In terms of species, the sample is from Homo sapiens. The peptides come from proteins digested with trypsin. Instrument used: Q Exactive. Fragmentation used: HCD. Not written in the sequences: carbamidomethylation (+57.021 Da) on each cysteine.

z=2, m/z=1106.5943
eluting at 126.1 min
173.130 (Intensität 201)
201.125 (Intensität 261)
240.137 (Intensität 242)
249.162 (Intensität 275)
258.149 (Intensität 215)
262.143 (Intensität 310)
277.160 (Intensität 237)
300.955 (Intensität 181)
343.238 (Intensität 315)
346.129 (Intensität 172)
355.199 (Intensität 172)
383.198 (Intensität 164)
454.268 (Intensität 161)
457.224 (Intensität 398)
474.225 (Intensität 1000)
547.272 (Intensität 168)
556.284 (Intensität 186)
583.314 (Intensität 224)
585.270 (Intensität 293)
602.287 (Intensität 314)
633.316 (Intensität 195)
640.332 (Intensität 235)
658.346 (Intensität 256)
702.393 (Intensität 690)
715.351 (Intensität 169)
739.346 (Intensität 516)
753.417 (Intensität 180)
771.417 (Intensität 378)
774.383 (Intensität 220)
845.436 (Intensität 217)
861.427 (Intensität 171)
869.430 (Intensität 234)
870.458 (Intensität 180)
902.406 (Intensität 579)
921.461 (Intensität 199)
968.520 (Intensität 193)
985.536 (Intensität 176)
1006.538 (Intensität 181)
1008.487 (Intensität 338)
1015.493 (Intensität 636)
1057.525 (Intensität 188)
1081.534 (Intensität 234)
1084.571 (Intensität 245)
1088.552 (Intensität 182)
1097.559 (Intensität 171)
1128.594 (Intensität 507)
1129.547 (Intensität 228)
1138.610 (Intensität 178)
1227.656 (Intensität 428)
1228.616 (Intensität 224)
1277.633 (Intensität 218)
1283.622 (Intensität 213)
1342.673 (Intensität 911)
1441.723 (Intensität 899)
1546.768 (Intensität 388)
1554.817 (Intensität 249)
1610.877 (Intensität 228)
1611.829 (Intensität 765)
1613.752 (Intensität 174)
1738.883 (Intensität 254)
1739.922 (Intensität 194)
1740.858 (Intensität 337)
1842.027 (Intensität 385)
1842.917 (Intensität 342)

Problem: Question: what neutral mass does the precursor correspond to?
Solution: By the relation M = (m/z − 1.00728) × 2, M is 2211.174 Da.

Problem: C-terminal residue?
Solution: K, lysine.

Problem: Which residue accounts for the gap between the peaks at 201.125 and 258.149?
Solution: The separation is 57.024, consistent with glycine (G) at residue mass 57.021.

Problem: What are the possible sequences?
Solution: VTGLTEGLVDVILYHQPDDK
Match probability: 99%

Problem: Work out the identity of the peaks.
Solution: a2 (173.130) | b2 (201.125) | b3-H2O (240.137) | b3 (258.149) | y2 (262.143) | b5-H2O (454.268) | y4 (474.225) | b6-H2O (583.314) | y5 (602.287) | b7-H2O (640.332) | b7 (658.346) | y6 (739.346) | b8-H2O (753.417) | b8 (771.417) | y7 (902.406) | y16²⁺ (921.461) | b10 (985.536) | y18²⁺ (1006.538) | y8 (1015.493) | b11 (1084.571) | p-H2O²⁺ (1097.559) | y9 (1128.594) | y10 (1227.656) | y11 (1342.673) | y12 (1441.723) | y13 (1554.817) | b15 (1610.877) | y14 (1611.829) | y15 (1740.858)

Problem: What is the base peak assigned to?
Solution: The signal at m/z 474.225 corresponds to y4, namely the last 4 residues (PDDK), charge 1+.

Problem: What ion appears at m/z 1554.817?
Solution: m/z 1554.817 represents y13, namely the last 13 residues (LVDVILYHQPDDK), charge 1+.